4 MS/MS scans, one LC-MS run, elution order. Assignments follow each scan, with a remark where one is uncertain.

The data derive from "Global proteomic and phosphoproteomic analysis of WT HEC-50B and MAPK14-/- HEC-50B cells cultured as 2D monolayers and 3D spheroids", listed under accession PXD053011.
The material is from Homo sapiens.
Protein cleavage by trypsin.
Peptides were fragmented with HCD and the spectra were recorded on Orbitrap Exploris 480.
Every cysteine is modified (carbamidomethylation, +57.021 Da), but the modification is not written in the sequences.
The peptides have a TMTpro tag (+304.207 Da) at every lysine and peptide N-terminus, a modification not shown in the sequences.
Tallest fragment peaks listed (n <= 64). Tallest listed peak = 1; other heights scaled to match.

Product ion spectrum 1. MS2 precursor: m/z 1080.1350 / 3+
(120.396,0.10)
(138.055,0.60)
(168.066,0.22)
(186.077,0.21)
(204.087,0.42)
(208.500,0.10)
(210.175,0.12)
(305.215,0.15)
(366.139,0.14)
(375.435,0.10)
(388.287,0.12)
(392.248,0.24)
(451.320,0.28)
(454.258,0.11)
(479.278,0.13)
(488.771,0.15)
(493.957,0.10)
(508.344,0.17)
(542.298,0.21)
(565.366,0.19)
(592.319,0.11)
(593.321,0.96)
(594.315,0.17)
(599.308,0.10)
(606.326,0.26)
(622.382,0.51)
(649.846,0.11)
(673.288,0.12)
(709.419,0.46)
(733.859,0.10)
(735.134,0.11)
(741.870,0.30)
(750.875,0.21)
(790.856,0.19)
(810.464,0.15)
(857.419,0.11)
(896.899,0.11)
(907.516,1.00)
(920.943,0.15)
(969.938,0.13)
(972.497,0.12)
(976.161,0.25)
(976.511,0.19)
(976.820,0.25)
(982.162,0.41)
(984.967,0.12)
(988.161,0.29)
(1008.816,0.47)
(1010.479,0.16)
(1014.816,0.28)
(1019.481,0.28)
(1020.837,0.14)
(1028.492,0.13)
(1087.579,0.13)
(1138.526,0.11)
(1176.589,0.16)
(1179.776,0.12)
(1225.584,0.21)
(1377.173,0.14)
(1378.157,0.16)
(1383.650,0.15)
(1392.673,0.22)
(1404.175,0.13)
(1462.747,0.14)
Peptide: SSNPPARS[+79.9663]QSS[+79.9663]DTEQQS[+79.9663]PTSGGGK
P(correct): 80%
Competing matches: SSNPPARS[+79.9663]QS[+79.9663]SDTEQQS[+79.9663]PTSGGGK - 10%; SSNPPARS[+79.9663]QSSDT[+79.9663]EQQS[+79.9663]PTSGGGK - 5%
The doubt is over which residue is modified.
Species: Homo sapiens
Matched peaks for the leading candidate:
(120.396,0.10) (n/a)
(138.055,0.60) (n/a)
(168.066,0.22) (n/a)
(186.077,0.21) (n/a)
(204.087,0.42) (n/a)
(208.500,0.10) (n/a)
(210.175,0.12) (n/a)
(305.215,0.15) (tag ion)
(366.139,0.14) (n/a)
(375.435,0.10) (n/a)
(388.287,0.12) (n/a)
(392.248,0.24) (b1)
(451.320,0.28) (y1)
(454.258,0.11) (y7^2+)
(479.278,0.13) (b2)
(488.771,0.15) (y8-98^2+)
(493.957,0.10) (n/a)
(508.344,0.17) (y2)
(542.298,0.21) (b8-98^2+)
(565.366,0.19) (y3)
(592.319,0.11) (n/a)
(593.321,0.96) (b3)
(594.315,0.17) (n/a)
(599.308,0.10) (n/a)
(606.326,0.26) (b9-98^2+)
(622.382,0.51) (y4)
(649.846,0.11) (b10-98^2+)
(673.288,0.12) (n/a)
(709.419,0.46) (y5)
(733.859,0.10) (n/a)
(735.134,0.11) (n/a)
(741.870,0.30) (n/a)
(750.875,0.21) (n/a)
(790.856,0.19) (b12-98^2+)
(810.464,0.15) (y6)
(857.419,0.11) (n/a)
(896.899,0.11) (n/a)
(907.516,1.00) (y7)
(920.943,0.15) (n/a)
(969.938,0.13) (b15-98^2+)
(972.497,0.12) (n/a)
(976.161,0.25) (n/a)
(976.511,0.19) (n/a)
(976.820,0.25) (n/a)
(982.162,0.41) (n/a)
(984.967,0.12) (n/a)
(988.161,0.29) (n/a)
(1008.816,0.47) (n/a)
(1010.479,0.16) (n/a)
(1014.816,0.28) (n/a)
(1019.481,0.28) (n/a)
(1020.837,0.14) (n/a)
(1028.492,0.13) (n/a)
(1087.579,0.13) (n/a)
(1138.526,0.11) (n/a)
(1176.589,0.16) (n/a)
(1179.776,0.12) (n/a)
(1225.584,0.21) (n/a)
(1377.173,0.14) (n/a)
(1378.157,0.16) (n/a)
(1383.650,0.15) (n/a)
(1392.673,0.22) (n/a)
(1404.175,0.13) (n/a)
(1462.747,0.14) (y12-98)

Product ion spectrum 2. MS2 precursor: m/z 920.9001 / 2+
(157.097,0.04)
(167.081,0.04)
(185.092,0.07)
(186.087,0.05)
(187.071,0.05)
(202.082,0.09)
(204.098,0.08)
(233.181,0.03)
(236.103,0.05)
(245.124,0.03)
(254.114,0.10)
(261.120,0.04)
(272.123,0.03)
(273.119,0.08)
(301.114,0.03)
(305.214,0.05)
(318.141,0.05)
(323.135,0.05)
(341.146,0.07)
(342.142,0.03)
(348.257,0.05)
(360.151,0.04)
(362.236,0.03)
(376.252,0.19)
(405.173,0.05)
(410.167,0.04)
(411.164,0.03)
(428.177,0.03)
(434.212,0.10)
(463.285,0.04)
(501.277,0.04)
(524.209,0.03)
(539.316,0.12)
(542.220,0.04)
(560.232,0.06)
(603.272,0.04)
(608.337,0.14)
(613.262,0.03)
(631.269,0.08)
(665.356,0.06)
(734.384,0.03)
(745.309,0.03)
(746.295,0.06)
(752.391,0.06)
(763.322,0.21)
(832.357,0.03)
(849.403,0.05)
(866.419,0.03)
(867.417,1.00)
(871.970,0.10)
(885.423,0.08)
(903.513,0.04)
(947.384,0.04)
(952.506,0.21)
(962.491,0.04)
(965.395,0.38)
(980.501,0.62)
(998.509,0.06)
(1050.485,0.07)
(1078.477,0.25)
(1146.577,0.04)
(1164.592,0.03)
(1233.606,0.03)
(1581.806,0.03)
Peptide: AYS[+79.9663]GSDLPSSSSGGAN
P(correct): 50%
Competing matches: AYSGS[+79.9663]DLPSSSSGGAN - 50%
The doubt is over which residue is modified.
Species: Homo sapiens
Matched peaks for the leading candidate:
(157.097,0.04) (PS-28 internal)
(167.081,0.04) (PS-18 internal)
(185.092,0.07) (PS internal)
(186.087,0.05) (y2-18)
(187.071,0.05) (y2-17)
(202.082,0.09) (SGG internal)
(204.098,0.08) (y2)
(233.181,0.03) (n/a)
(236.103,0.05) (n/a)
(245.124,0.03) (n/a)
(254.114,0.10) (PSS-18 internal)
(261.120,0.04) (y3)
(272.123,0.03) (PSS internal)
(273.119,0.08) (SGGA internal)
(301.114,0.03) (y4-17)
(305.214,0.05) (tag ion)
(318.141,0.05) (y4)
(323.135,0.05) (n/a)
(341.146,0.07) (n/a)
(342.142,0.03) (n/a)
(348.257,0.05) (a1)
(360.151,0.04) (n/a)
(362.236,0.03) (n/a)
(376.252,0.19) (b1)
(405.173,0.05) (y5)
(410.167,0.04) (n/a)
(411.164,0.03) (n/a)
(428.177,0.03) (n/a)
(434.212,0.10) (n/a)
(463.285,0.04) (n/a)
(501.277,0.04) (n/a)
(524.209,0.03) (n/a)
(539.316,0.12) (b2)
(542.220,0.04) (n/a)
(560.232,0.06) (n/a)
(603.272,0.04) (n/a)
(608.337,0.14) (b3-98)
(613.262,0.03) (n/a)
(631.269,0.08) (n/a)
(665.356,0.06) (b4-98)
(734.384,0.03) (n/a)
(745.309,0.03) (y9-18)
(746.295,0.06) (y9-17)
(752.391,0.06) (b5-98)
(763.322,0.21) (n/a)
(832.357,0.03) (b5-18)
(849.403,0.05) (n/a)
(866.419,0.03) (n/a)
(867.417,1.00) (b6-98)
(871.970,0.10) (n/a)
(885.423,0.08) (n/a)
(903.513,0.04) (n/a)
(947.384,0.04) (b6-18)
(952.506,0.21) (n/a)
(962.491,0.04) (n/a)
(965.395,0.38) (b6)
(980.501,0.62) (b7-98)
(998.509,0.06) (n/a)
(1050.485,0.07) (a7)
(1078.477,0.25) (b7)
(1146.577,0.04) (n/a)
(1164.592,0.03) (b9-98)
(1233.606,0.03) (n/a)
(1581.806,0.03) (n/a)

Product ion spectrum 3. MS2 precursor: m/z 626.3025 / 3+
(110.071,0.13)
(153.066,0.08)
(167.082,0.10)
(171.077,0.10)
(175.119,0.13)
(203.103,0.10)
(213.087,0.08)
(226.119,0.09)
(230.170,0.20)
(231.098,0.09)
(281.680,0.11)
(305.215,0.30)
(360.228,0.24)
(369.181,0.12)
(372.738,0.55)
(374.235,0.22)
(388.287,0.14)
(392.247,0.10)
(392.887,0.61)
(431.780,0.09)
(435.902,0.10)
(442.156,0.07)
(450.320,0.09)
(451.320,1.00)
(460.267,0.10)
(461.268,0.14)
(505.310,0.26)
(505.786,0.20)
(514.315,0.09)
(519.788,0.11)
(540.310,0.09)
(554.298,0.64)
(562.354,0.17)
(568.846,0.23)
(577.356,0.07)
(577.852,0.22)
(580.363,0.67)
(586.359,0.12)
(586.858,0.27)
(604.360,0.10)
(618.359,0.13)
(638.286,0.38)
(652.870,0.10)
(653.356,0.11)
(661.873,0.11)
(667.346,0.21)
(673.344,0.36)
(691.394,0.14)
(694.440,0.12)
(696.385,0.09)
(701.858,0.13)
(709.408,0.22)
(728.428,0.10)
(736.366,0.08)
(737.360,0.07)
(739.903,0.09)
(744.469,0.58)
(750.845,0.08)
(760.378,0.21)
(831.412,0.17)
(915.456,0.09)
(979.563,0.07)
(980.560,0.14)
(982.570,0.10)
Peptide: S[+79.9663]PSVAAM[+15.9949]ASPQLCR selected as M+2
P(correct): 70%
Competing matches: SPS[+79.9663]VAAM[+15.9949]ASPQLCR selected as M+2 - 5%
The doubt is over which residue is modified.
Matched peaks for the leading candidate:
(110.071,0.13) (n/a)
(153.066,0.08) (n/a)
(167.082,0.10) (n/a)
(171.077,0.10) (n/a)
(175.119,0.13) (y1)
(203.103,0.10) (n/a)
(213.087,0.08) (n/a)
(226.119,0.09) (n/a)
(230.170,0.20) (n/a)
(231.098,0.09) (n/a)
(281.680,0.11) (n/a)
(305.215,0.30) (tag ion)
(360.228,0.24) (n/a)
(369.181,0.12) (n/a)
(372.738,0.55) (n/a)
(374.235,0.22) (n/a)
(388.287,0.14) (n/a)
(392.247,0.10) (n/a)
(392.887,0.61) (n/a)
(431.780,0.09) (n/a)
(435.902,0.10) (n/a)
(442.156,0.07) (n/a)
(450.320,0.09) (n/a)
(451.320,1.00) (n/a)
(460.267,0.10) (n/a)
(461.268,0.14) (n/a)
(505.310,0.26) (n/a)
(505.786,0.20) (n/a)
(514.315,0.09) (n/a)
(519.788,0.11) (n/a)
(540.310,0.09) (n/a)
(554.298,0.64) (n/a)
(562.354,0.17) (n/a)
(568.846,0.23) (n/a)
(577.356,0.07) (n/a)
(577.852,0.22) (n/a)
(580.363,0.67) (n/a)
(586.359,0.12) (n/a)
(586.858,0.27) (n/a)
(604.360,0.10) (n/a)
(618.359,0.13) (n/a)
(638.286,0.38) (b3-18)
(652.870,0.10) (n/a)
(653.356,0.11) (n/a)
(661.873,0.11) (n/a)
(667.346,0.21) (n/a)
(673.344,0.36) (y5)
(691.394,0.14) (n/a)
(694.440,0.12) (n/a)
(696.385,0.09) (n/a)
(701.858,0.13) (n/a)
(709.408,0.22) (n/a)
(728.428,0.10) (b5-98)
(736.366,0.08) (n/a)
(737.360,0.07) (b4-18)
(739.903,0.09) (n/a)
(744.469,0.58) (n/a)
(750.845,0.08) (n/a)
(760.378,0.21) (y6)
(831.412,0.17) (y7)
(915.456,0.09) (n/a)
(979.563,0.07) (n/a)
(980.560,0.14) (n/a)
(982.570,0.10) (n/a)

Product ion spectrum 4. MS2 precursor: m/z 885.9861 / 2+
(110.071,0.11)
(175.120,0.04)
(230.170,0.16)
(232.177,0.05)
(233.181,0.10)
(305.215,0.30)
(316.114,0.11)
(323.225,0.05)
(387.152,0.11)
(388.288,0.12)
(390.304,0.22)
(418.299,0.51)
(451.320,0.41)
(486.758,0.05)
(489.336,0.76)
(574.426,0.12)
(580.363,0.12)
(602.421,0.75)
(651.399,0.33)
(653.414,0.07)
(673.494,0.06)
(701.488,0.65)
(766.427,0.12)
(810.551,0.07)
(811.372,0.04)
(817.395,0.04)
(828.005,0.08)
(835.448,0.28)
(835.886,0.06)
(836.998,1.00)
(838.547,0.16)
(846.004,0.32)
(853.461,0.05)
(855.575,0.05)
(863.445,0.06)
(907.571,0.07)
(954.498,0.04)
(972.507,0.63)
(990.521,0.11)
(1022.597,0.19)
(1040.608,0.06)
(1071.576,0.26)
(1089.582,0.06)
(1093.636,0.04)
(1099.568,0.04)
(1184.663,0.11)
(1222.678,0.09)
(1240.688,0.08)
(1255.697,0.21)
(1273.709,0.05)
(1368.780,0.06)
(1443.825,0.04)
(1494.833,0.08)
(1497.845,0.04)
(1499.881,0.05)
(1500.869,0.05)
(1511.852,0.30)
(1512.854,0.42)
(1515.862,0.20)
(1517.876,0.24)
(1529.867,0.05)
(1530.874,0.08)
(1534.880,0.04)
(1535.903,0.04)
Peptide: IAIVHS[+79.9663]DAEK
P(correct): 99%
Competing matches: nothing close
Mods: phosphorylation on S6
Species: Homo sapiens
Residues whose order the peaks leave open: none
Matched peaks:
(110.071,0.11) (imm H)
(175.120,0.04) (n/a)
(230.170,0.16) (n/a)
(232.177,0.05) (n/a)
(233.181,0.10) (n/a)
(305.215,0.30) (tag ion)
(316.114,0.11) (DAE internal)
(323.225,0.05) (n/a)
(387.152,0.11) (n/a)
(388.288,0.12) (n/a)
(390.304,0.22) (a1)
(418.299,0.51) (b1)
(451.320,0.41) (y1)
(486.758,0.05) (y6-98^2+)
(489.336,0.76) (b2)
(574.426,0.12) (a3)
(580.363,0.12) (y2)
(602.421,0.75) (b3)
(651.399,0.33) (y3)
(653.414,0.07) (n/a)
(673.494,0.06) (a4)
(701.488,0.65) (b4)
(766.427,0.12) (y4)
(810.551,0.07) (a5)
(811.372,0.04) (n/a)
(817.395,0.04) (n/a)
(828.005,0.08) (n/a)
(835.448,0.28) (y5-98)
(835.886,0.06) (n/a)
(836.998,1.00) (prec-98^2+)
(838.547,0.16) (b5)
(846.004,0.32) (n/a)
(853.461,0.05) (n/a)
(855.575,0.05) (n/a)
(863.445,0.06) (n/a)
(907.571,0.07) (b6-98)
(954.498,0.04) (n/a)
(972.507,0.63) (y6-98)
(990.521,0.11) (n/a)
(1022.597,0.19) (b7-98)
(1040.608,0.06) (n/a)
(1071.576,0.26) (y7-98)
(1089.582,0.06) (n/a)
(1093.636,0.04) (b8-98)
(1099.568,0.04) (n/a)
(1184.663,0.11) (y8-98)
(1222.678,0.09) (b9-98)
(1240.688,0.08) (n/a)
(1255.697,0.21) (y9-98)
(1273.709,0.05) (n/a)
(1368.780,0.06) (n/a)
(1443.825,0.04) (n/a)
(1494.833,0.08) (n/a)
(1497.845,0.04) (n/a)
(1499.881,0.05) (n/a)
(1500.869,0.05) (n/a)
(1511.852,0.30) (n/a)
(1512.854,0.42) (n/a)
(1515.862,0.20) (n/a)
(1517.876,0.24) (n/a)
(1529.867,0.05) (n/a)
(1530.874,0.08) (n/a)
(1534.880,0.04) (n/a)
(1535.903,0.04) (n/a)